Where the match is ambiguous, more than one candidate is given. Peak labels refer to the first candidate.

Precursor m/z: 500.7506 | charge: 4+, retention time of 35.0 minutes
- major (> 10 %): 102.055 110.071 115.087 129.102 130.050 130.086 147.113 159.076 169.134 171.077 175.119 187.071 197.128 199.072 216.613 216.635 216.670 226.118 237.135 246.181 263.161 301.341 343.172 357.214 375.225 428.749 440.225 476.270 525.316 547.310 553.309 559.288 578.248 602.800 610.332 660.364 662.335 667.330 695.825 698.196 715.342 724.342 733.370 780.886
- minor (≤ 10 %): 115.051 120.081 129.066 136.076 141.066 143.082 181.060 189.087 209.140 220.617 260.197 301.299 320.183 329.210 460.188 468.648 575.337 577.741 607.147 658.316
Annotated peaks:
y1	175.119
y5²⁺	329.210
y9²⁺	559.288
y10²⁺	602.800
y13²⁺	724.342
y14²⁺	780.886
b3	343.172
b4	440.225
b4²⁺	220.617
b5	553.309
b6	610.332
y11-H2O²⁺	658.316
y13-H2O²⁺	715.342
a5	525.316
precursor³⁺	667.330
imm(E)	102.055
Peptide matches:
* REGPIGGESDSEEVRNIR, high, 99%
Mods: none
Molecular formula: C80H134N28O32
Share of listed intensity explained: 40%
Bond coverage: 8 of 17
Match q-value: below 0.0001
Observed mass: 1998.973 Da
Stretches of unproven order: R1-G3, G7-E8, D10-E13, V14-I17

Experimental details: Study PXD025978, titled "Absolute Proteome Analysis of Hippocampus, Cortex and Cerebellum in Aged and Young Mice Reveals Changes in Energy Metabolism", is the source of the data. Sample origin: Mus musculus. Sample conditions: strain: C57BL/10J; extract: SDS lysate, MED FASP LysC and trypsin digest. Digest: trypsin. The instrument was Q Exactive HF, and the fragmentation method was HCD.